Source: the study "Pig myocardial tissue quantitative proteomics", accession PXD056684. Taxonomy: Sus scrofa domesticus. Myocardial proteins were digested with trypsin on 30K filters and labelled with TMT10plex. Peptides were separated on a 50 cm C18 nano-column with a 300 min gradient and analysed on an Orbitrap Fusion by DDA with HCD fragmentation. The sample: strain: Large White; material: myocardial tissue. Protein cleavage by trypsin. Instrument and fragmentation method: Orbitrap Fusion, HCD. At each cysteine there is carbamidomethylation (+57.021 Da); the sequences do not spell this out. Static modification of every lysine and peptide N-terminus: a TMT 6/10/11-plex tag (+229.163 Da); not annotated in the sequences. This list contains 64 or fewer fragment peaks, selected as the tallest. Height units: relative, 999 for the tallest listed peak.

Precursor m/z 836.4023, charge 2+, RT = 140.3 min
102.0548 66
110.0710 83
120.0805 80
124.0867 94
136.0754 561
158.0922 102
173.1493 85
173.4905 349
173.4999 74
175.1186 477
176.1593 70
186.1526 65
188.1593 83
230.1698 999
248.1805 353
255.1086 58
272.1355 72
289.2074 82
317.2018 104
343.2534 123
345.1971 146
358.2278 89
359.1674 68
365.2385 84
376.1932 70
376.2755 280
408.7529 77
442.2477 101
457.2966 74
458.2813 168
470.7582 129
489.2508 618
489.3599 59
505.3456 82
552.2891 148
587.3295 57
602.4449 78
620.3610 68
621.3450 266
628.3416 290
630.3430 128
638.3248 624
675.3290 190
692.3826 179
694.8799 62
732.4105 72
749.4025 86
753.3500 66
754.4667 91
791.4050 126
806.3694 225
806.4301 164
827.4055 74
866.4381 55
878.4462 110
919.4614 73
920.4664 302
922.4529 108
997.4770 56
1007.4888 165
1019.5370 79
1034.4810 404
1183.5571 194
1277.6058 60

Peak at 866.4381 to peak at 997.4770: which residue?
A difference of 131.0389 is observed; it matches methionine (M), residue mass 131.0405.

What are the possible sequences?
SGDWMIDYVSNR (high, 99%)

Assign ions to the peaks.
175.1186 is y1; 376.1932 is y3; 638.3248 is y5; 753.3500 is y6; 866.4381 is y7; 997.4770 is y8; 1183.5571 is y9; 317.2018 is b1; 489.2508 is b3; 675.3290 is b4; 806.3694 is b5; 919.4614 is b6; 1034.4810 is b7; 158.0922 is y1-NH3; 272.1355 is y2-NH3; 359.1674 is y3-NH3; 289.2074 is a1; 136.0754 is immonium Y; 230.1698 is tag ion

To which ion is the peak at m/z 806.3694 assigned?
For m/z 806.3694, the assignment is b5: the first 5 residues (SGDWM), charge 1+.